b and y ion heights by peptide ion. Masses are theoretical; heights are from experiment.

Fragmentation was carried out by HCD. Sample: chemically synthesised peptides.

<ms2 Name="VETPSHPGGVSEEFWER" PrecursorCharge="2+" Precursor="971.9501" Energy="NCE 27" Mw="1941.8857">
<mz_values>175.119 229.118 330.166 490.241 514.251 589.278 637.309 646.799 651.310 715.328 748.362 758.844 766.352 805.384 807.371 820.373 857.895 862.405 895.394 922.416 961.474 982.427 1081.495 1138.516 1177.548 1195.538 1292.591 1306.591 1429.650 1453.659 1516.682 1613.734 1639.739 1714.782 1768.781</mz_values>
<intensity_values>8 7 5 3 2 1 7 5 44 15 2 3 5 2 69 1 50 2 2 3 4 8 2 4 2 7 100 3 3 1 2 5 1 1 2</intensity_values>
<assignment>"y(1)" "b(2)" "b(3)" "y(3)" "b(5)" "b(12)++" "y(4)" "y(11)++" "b(6)" "y(12)++" "b(7)" "y(13)++" "y(5)" "b(8)" "y(14)++" "b(15)++" "y(15)++" "b(9)" "y(6)" "y(16)++" "b(10)" "y(7)" "y(8)" "y(9)" "b(12)" "y(10)" "y(11)" "b(13)" "y(12)" "b(14)" "y(13)" "y(14)" "b(15)" "y(15)" "b(16)"</assignment>
</ms2>

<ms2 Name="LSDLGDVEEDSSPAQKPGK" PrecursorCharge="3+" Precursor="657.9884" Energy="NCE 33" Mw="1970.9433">
<mz_values>147.113 201.123 204.134 301.187 316.150 363.219 406.735 429.282 486.256 507.764 557.341 572.286 601.283 636.807 686.341 700.351 725.430 743.855 772.365 812.462 828.907 886.421 899.495 929.937 1014.521 1143.564 1272.607 1371.675</mz_values>
<intensity_values>16 87 35 100 72 30 5 37 4 3 10 8 7 13 15 7 79 7 41 20 16 19 20 17 22 25 22 4</intensity_values>
<assignment>"y(1)" "b(2)" "y(2)" "y(3)" "b(3)" "y(7)++" "y(8)++" "y(4)" "b(5)" "y(10)++" "y(5)" "y(11)++" "b(6)" "y(12)++" "y(13)++" "b(7)" "y(7)" "y(14)++" "y(15)++" "y(8)" "y(16)++" "y(17)++" "y(9)" "y(18)++" "y(10)" "y(11)" "y(12)" "y(13)"</assignment>
</ms2>

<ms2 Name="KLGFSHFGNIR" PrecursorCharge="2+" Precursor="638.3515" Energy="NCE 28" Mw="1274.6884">
<mz_values>175.119 242.186 288.203 372.201 415.717 446.276 459.267 517.762 533.308 574.304 606.336 670.367 743.395 830.427 977.495 1034.517 1101.584 1147.601</mz_values>
<intensity_values>37 12 9 10 7 8 25 100 10 86 63 15 33 57 16 84 9 49</intensity_values>
<assignment>"y(1)" "b(2)" "y(2)" "y(6)++" "y(7)++" "b(4)" "y(4)" "y(9)++" "b(5)" "y(10)++" "y(5)" "b(6)" "y(6)" "y(7)" "y(8)" "y(9)" "b(10)" "y(10)"</assignment>
</ms2>

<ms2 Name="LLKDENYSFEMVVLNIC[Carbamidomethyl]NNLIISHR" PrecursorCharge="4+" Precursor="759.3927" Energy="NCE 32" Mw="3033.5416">
<mz_values>175.119 227.175 312.178 313.193 399.210 470.297 512.294 555.777 563.793 599.340 625.378 677.356 685.818 713.383 733.898 738.462 783.433 832.967 852.505 876.446 898.487 954.992 963.008 963.478 966.548 1036.543 1110.547 1126.579 1353.706 1370.630 1466.790 1469.698 1565.858</mz_values>
<intensity_values>20 14 20 6 100 5 81 5 25 4 53 50 5 20 78 17 70 31 20 18 23 9 12 35 34 7 16 67 25 14 16 6 6</intensity_values>
<assignment>"y(1)" "b(2)" "y(2)" "y(5)++" "y(3)" "b(4)" "y(4)" "b(9)++" "y(9)++" "b(5)" "y(5)" "y(11)++" "b(11)++" "b(6)" "y(12)++" "y(6)" "y(13)++" "y(14)++" "y(7)" "b(7)" "y(15)++" "b(16)++" "y(16)++" "b(8)" "y(8)" "y(17)++" "b(9)" "y(9)" "y(11)" "b(11)" "y(12)" "b(12)" "y(13)"</assignment>
</ms2>

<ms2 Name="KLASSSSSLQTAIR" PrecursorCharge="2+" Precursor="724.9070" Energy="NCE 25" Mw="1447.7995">
<mz_values>175.119 242.186 288.203 313.223 359.240 400.255 460.288 487.287 568.799 574.320 588.346 604.318 660.859 661.352 788.462 875.495 962.527 1049.559 1136.591 1207.628 1320.712</mz_values>
<intensity_values>39 32 7 25 7 14 8 20 10 12 19 11 26 22 20 35 48 50 64 100 34</intensity_values>
<assignment>"y(1)" "b(2)" "y(2)" "b(3)" "y(3)" "b(4)" "y(4)" "b(5)" "y(11)++" "b(6)" "y(5)" "y(12)++" "y(13)++" "b(7)" "y(7)" "y(8)" "y(9)" "y(10)" "y(11)" "y(12)" "y(13)"</assignment>
</ms2>

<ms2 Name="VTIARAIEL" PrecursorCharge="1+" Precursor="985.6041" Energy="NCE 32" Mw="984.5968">
<mz_values>201.123 314.207 385.245 541.346 601.367 612.383 672.404 725.467 785.488 854.509</mz_values>
<intensity_values>14 10 19 68 8 20 12 18 5 100</intensity_values>
<assignment>"b(2)" "b(3)" "b(4)" "b(5)" "y(5)" "b(6)" "y(6)" "b(7)" "y(7)" "b(8)"</assignment>
</ms2>

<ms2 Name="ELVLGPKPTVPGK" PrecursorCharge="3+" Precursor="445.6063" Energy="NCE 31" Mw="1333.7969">
<mz_values>147.113 204.134 243.134 251.155 299.682 301.187 412.255 440.766 468.282 497.308 546.842 598.356 880.525</mz_values>
<intensity_values>70 23 28 5 5 100 14 94 12 58 25 40 5</intensity_values>
<assignment>"y(1)" "y(2)" "b(2)" "y(5)++" "y(6)++" "y(3)" "y(8)++" "y(9)++" "b(9)++" "y(10)++" "y(11)++" "y(6)" "y(9)"</assignment>
</ms2>

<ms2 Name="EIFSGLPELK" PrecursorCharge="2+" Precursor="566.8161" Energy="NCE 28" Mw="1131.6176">
<mz_values>147.113 243.134 260.197 390.202 445.753 486.292 599.376 656.398 743.430 890.498</mz_values>
<intensity_values>11 36 14 4 18 67 8 48 74 100</intensity_values>
<assignment>"y(1)" "b(2)" "y(2)" "b(3)" "y(8)++" "y(4)" "y(5)" "y(6)" "y(7)" "y(8)"</assignment>
</ms2>

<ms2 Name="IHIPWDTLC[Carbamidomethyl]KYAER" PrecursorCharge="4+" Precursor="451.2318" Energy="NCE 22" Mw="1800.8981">
<mz_values>175.119 251.150 269.635 304.162 313.829 324.187 333.682 347.511 364.234 375.199 381.700 385.854 413.697 432.224 447.880 470.239 480.231 517.926 520.763 538.262 543.269 563.612 578.277 632.829 647.366 666.357 671.316 719.843 762.393 826.388 863.441 939.472</mz_values>
<intensity_values>5 22 2 4 3 28 2 12 40 9 12 2 50 6 1 46 3 1 96 12 1 1 100 1 7 7 5 1 7 6 3 1</intensity_values>
<assignment>"y(1)" "b(2)" "y(4)++" "y(2)" "y(7)+++" "b(5)++" "y(5)++" "y(8)+++" "b(3)" "y(3)" "b(6)++" "y(9)+++" "y(6)++" "b(7)++" "y(10)+++" "y(7)++" "y(11)+++" "y(12)+++" "y(8)++" "y(4)" "b(13)+++" "y(13)+++" "y(9)++" "b(10)++" "b(5)" "y(5)" "y(10)++" "y(11)++" "b(6)" "y(6)" "b(7)" "y(7)"</assignment>
</ms2>

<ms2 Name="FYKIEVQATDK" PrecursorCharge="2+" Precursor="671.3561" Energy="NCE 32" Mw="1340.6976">
<mz_values>147.113 262.140 311.139 363.187 434.225 439.234 454.747 516.290 552.318 562.283 597.822 661.352 681.361 780.429 790.394 903.478 908.488 979.525 1031.573 1080.572 1194.636 1195.599</mz_values>
<intensity_values>13 14 15 16 18 11 2 70 26 15 18 29 7 5 76 100 3 2 49 2 5 4</intensity_values>
<assignment>"y(1)" "y(2)" "b(2)" "y(3)" "y(4)" "b(3)" "b(7)++" "y(9)++" "b(4)" "y(5)" "y(10)++" "y(6)" "b(5)" "b(6)" "y(7)" "y(8)" "b(7)" "b(8)" "y(9)" "b(9)" "y(10)" "b(10)"</assignment>
</ms2>

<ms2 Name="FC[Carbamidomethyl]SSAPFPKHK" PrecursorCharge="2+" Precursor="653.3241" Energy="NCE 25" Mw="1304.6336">
<mz_values>147.113 284.172 308.106 395.138 499.775 509.319 553.208 579.790 753.441 824.478 911.510 998.542</mz_values>
<intensity_values>10 26 59 8 7 52 10 32 99 21 27 100</intensity_values>
<assignment>"y(1)" "y(2)" "b(2)" "b(3)" "y(9)++" "y(4)" "b(5)" "y(10)++" "y(6)" "y(7)" "y(8)" "y(9)"</assignment>
</ms2>

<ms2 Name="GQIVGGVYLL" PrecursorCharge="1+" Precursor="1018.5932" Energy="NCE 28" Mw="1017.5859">
<mz_values>186.087 245.186 299.171 398.240 408.249 455.261 507.318 512.283 611.351 621.361 720.429 774.414 833.513 887.499</mz_values>
<intensity_values>52 10 100 31 17 13 3 56 97 12 18 74 4 44</intensity_values>
<assignment>"b(2)" "y(2)" "b(3)" "b(4)" "y(3)" "b(5)" "y(4)" "b(6)" "b(7)" "y(6)" "y(7)" "b(8)" "y(8)" "b(9)"</assignment>
</ms2>

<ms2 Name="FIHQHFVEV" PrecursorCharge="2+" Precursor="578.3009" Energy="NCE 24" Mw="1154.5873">
<mz_values>118.086 247.129 346.197 398.219 405.706 448.225 455.240 519.761 663.336 810.405 895.442 909.473 1038.516</mz_values>
<intensity_values>9 17 12 7 26 24 46 100 11 20 19 42 11</intensity_values>
<assignment>"y(1)" "y(2)" "y(3)" "b(3)" "b(6)++" "y(7)++" "b(7)++" "b(8)++" "b(5)" "b(6)" "y(7)" "b(7)" "b(8)"</assignment>
</ms2>